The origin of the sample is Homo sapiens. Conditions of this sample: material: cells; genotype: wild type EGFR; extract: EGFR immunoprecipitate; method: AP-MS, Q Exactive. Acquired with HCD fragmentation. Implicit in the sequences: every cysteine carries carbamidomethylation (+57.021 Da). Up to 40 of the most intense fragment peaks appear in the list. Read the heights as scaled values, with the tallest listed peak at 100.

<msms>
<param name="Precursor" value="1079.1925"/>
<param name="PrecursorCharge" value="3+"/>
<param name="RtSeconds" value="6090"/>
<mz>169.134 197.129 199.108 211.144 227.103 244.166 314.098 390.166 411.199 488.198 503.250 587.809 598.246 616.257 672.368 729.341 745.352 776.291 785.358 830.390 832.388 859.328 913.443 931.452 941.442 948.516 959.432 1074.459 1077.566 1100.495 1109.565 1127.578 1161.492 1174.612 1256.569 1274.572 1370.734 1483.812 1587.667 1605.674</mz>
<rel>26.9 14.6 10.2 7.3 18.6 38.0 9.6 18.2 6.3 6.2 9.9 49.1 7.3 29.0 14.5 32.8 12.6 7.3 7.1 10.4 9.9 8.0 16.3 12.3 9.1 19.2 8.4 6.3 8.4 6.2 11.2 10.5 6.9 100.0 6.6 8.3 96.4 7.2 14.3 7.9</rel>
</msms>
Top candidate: SSDPTGALTEDSIDDTFLPVPEYINQSVPK
ID confidence: 0.99
Modifications: none; Precursor mass error: +3.1 ppm; Explained intensity: 84%; From protein: Epidermal growth factor receptor (EGFR, P00533); Protein's organism: Homo sapiens
Marked peaks: 169.134 [int. PV-CO], 197.129 [int. PV], 199.108 [int. PT], 211.144 [int. LP], 227.103 [int. PE], 244.166 [y(2)], 390.166 [int. PEY], 488.198 [b(5)], 503.250 [int. PEYI], 587.809 [y(10)²⁺], 598.246 [b(7)-H2O], 616.257 [b(7)], 672.368 [y(6)], 729.341 [b(8)], 745.352 [int. PEYINQ], 830.390 [b(9)], 948.516 [y(8)], 959.432 [b(10)], 1074.459 [b(11)], 1077.566 [y(9)], 1161.492 [b(12)], 1174.612 [y(10)], 1256.569 [b(13)-H2O], 1274.572 [b(13)], 1370.734 [y(12)], 1483.812 [y(13)], 1587.667 [b(16)-H2O], 1605.674 [b(16)]